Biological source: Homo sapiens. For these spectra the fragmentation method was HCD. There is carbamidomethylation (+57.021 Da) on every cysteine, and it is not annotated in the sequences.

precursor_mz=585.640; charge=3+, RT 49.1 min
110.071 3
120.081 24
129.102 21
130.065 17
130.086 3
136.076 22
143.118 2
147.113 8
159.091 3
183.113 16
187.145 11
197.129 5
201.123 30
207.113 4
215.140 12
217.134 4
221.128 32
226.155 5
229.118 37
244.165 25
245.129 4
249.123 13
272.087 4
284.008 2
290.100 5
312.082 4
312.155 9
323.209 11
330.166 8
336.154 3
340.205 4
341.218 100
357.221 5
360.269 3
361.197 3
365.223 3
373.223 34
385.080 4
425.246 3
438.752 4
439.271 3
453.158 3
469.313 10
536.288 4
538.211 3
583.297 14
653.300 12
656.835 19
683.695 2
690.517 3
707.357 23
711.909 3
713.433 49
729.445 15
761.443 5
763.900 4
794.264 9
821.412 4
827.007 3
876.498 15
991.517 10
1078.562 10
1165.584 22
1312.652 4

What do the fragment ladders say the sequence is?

The precursor appears at m/z 585.640 with charge 3+; its neutral mass is 1753.898 Da.

y ladder, read from the C-terminal end, beginning with water plus a proton (19.018):
y1 147.113: +128.095 = K
y2 244.165: +97.052 = P
y3 341.218: +97.053 = P
y4 469.313: +128.095 = K
y6 713.433: +244.120 = a gap, perhaps F + P, or L/I + M
y7 876.498: +163.065 = Y
y8 991.517: +115.019 = D
y9 1078.562: +87.045 = S
y10 1165.584: +87.022 = S
y11 1312.652: +147.068 = F
Subtracting the last y ion from MH+: 442.25 = a gap, not read here

Partial sequence: <442.25>FSSDY<244.120>KPPK.

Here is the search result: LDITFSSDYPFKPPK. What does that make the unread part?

- LDIT: calculated 442.243, observed 442.25
- PF: calculated 244.121, observed 244.120
Whole peptide: calculated 1753.893 Da, measured 1753.898.

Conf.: almost certain
Assigned peaks:
  341.218 y3
  713.433 y6
  229.118 b2
  373.223 int. PFK
  221.128 int. TF-CO
  201.123 a2
  244.165 y2
  120.081 imm. F
  707.357 y12++
  1165.584 y10
  136.076 imm. Y
  129.102 y1-H2O
  656.835 y11++
  876.498 y7
  583.297 y10++
  249.123 int. TF
  215.140 int. IT
  187.145 int. IT-CO
  323.209 y3-H2O
  1078.562 y9
  469.313 y4
  991.517 y8
  312.155 int. DIT-H2O
  147.113 y1
  330.166 int. DIT
  290.100 int. SSD
  357.221 y6++
  197.129 int. IT-H2O
  226.155 y2-H2O
  821.412 y14++
  245.129 int. PF
  272.087 int. SSD-H2O
  217.134 int. PF-CO
  763.900 y13++
  536.288 int. YPFK
  1312.652 y11
  438.752 y7++
  130.086 y1-NH3
  336.154 int. TFS
  453.158 int. SSDY